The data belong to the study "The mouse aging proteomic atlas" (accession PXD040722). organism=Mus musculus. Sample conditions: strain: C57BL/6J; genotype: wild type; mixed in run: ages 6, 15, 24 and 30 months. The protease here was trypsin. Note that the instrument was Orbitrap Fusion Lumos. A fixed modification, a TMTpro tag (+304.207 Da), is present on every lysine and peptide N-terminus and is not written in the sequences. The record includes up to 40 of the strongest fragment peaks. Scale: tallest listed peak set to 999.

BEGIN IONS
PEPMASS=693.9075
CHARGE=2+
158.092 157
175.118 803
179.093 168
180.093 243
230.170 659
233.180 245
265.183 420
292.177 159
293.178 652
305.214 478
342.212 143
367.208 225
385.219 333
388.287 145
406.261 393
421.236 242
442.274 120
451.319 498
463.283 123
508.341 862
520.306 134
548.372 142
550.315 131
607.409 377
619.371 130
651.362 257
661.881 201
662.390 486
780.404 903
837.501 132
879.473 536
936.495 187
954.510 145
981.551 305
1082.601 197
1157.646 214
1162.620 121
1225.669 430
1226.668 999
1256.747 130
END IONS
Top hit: TGSITDGK
Assignment confidence: 95%
Mods: only the fixed ones; Error: -0.5 ppm; Intensity explained: 28%; Bonds covered: 5 of 7; Source protein: Alpha-1,3-mannosyl-glycoprotein 4-beta-N-acetylglucosaminyltransferase-like protein MGAT4E (Mgat4e, A6H684); Taxon: Mus musculus
Matched peaks: 508.34 = y2; 879.47 = b6; 451.32 = y1; 305.21 = tag ion; 406.26 = b1; 981.55 = y7; 936.50 = b7; 837.50 = y5; 550.32 = b3; 463.28 = b2